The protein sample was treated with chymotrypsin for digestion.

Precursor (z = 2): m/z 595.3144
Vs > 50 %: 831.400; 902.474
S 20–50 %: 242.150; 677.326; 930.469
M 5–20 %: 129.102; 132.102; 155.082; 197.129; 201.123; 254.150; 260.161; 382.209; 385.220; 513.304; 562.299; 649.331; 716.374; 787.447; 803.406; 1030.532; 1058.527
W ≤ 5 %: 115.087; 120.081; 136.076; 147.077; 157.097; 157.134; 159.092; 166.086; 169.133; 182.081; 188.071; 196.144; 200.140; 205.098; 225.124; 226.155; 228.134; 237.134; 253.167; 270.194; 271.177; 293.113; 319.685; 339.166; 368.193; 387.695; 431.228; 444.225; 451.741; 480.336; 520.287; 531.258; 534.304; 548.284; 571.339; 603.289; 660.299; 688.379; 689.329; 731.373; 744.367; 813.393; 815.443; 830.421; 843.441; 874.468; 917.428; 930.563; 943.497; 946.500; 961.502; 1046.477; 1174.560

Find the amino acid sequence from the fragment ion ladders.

Precursor at m/z 595.3144 and 2+, hence neutral mass 1188.614 Da.

y series, reading in from the C-terminus, initial value water plus a proton (19.018):
y1 132.102: +113.084 = L/I
y2 260.161: +128.059 = Q
y? 513.304: +253.143 = possibly P + R
y? 961.502: +448.198 = an unresolved gap
Delta mass, final y ion to intact peptide (MH+): 228.12 = possibly D + L/I, or E + V

b series read N-terminus first; origin at a proton (1.007):
b? 385.220: +384.213 = an unresolved gap
b? 548.284: +163.064 = Y
b? 677.326: +129.042 = E
b? 831.400: +154.074 = possibly G + P
b? 930.469: +99.069 = V
b? 1058.527: +128.058 = Q
End of the b ladder to MH+ - H2O: 113.08 = L/I

b 385.220 plus y 961.502 differs from the neutral mass plus two protons by 156.09 = R

What the steps support is <gap 228.12>RYE<gap 154.074>VQL; they leave the rest open. L is written for L/I.

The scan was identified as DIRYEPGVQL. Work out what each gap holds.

- DI: calculated 228.111, observed 228.12
- PG: calculated 154.074, observed 154.074
Calculated mass 1188.614 Da; observed 1188.614 Da.

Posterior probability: 99%
Peak annotations: 129.102 = internal GV-CO | 132.102 = y1+ | 136.076 = immonium Y | 155.082 = internal PG | 157.097 = internal GV | 200.140 = internal VQ-CO | 201.123 = a2+ | 228.134 = internal VQ | 242.150 = y2-H2O+ | 254.150 = internal PGV | 260.161 = y2+ | 270.194 = internal IR | 293.113 = internal YE | 339.166 = b5++ | 368.193 = b3-NH3+ | 382.209 = internal PGVQ | 385.220 = b3+ | 387.695 = b6++ | 513.304 = y5+ | 520.287 = a4+ | 531.258 = b4-NH3+ | 548.284 = b4+ | 562.299 = internal IRYE | 649.331 = a5+ | 660.299 = b5-NH3+ | 677.326 = b5+ | 803.406 = a7+ | 813.393 = b7-H2O+ | 831.400 = b7+ | 902.474 = a8+ | 930.469 = b8+ | 943.497 = y8-H2O+ | 961.502 = y8+ | 1030.532 = a9+ | 1058.527 = b9+